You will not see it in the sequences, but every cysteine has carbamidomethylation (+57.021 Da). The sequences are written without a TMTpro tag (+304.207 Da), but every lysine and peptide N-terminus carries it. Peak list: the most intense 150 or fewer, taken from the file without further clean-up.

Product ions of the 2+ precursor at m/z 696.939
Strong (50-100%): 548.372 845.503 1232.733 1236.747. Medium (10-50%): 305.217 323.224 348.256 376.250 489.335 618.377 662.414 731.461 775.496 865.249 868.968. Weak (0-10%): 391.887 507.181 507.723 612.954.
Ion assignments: [(548.372, "y2 +PK"), (662.414, "y3 +N"), (775.496, "y4 +L"), (376.250, "b1 +A"), (489.335, "b2 +L"), (618.377, "b3 +E"), (731.461, "b4 +L"), (845.503, "b5 +N"), (348.256, "a1")]
Match: ALELNPK [low, 55%]; AIELNPK [low, 40%]
Neutral mass: 1391.863 Da

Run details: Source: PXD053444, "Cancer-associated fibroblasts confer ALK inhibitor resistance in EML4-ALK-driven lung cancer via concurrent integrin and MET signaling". The biological source of the sample is Homo sapiens. Cleaved with trypsin. Instrument = Q Exactive.